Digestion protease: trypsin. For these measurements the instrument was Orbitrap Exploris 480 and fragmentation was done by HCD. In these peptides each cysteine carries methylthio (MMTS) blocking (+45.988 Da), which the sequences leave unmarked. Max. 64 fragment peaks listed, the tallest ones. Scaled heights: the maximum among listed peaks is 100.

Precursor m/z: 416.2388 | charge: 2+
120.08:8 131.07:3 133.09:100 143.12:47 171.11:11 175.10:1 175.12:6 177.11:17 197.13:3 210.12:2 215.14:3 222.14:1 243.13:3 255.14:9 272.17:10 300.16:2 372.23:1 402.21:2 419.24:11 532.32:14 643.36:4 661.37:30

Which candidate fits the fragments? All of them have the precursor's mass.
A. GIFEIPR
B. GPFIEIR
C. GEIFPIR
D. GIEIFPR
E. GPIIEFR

D, that is, GIEIFPR.

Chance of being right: 98%
Labelled peaks:
* 143.12 = a2
* 661.37 = y5
* 532.32 = y4
* 419.24 = y3
* 171.11 = b2
* 272.17 = y2
* 255.14 = y2-NH3
* 120.08 = imm. F
* 175.12 = y1
* 643.36 = y5-H2O
* 215.14 = int. IE-CO
* 243.13 = int. IE
* 402.21 = y3-NH3
* 300.16 = b3